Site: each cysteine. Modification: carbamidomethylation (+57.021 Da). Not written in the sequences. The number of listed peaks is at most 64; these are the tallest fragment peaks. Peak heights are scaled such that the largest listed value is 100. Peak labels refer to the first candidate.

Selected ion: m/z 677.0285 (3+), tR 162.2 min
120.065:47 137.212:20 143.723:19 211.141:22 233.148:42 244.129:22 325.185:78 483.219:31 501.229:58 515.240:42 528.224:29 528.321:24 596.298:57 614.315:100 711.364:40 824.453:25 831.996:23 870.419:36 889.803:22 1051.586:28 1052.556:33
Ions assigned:
| m/z | ion |
|---|---|
| 120.065 | y1 +T |
| 233.148 | y2 +L |
| 244.129 | b3 +VGS |
| 501.229 | b6 +AAD |
| 614.315 | b7 +I |
| 711.364 | b8 +P |
| 824.453 | b9 +I |
| 1051.586 | b11 +NI |
| 483.219 | b6-H2O |
| 596.298 | b7-H2O |
| 325.185 | internal PIN |
Top candidate: VGSAADIPINISETDLSLLT
Estimated confidence: highly likely
Lower-ranked matches: -
Modified residues: none
Elemental formula: C88H149N21O33
Monoisotopic mass: 2028.0627 Da
Cleavages seen: 8 of 19
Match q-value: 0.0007
Organism: Homo sapiens
Precursor neutral mass: 2028.064 Da
Termini: one end was not made by the enzyme

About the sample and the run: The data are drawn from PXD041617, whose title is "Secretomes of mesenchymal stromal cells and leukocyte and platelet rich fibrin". Sample from Homo sapiens. Sample conditions: material: L-PRF conditioned medium; extract: conditioned medium, 3 kDa ultrafiltration. Digestion was done with trypsin. Precursors were fragmented using HCD; instrument: LTQ Orbitrap Elite.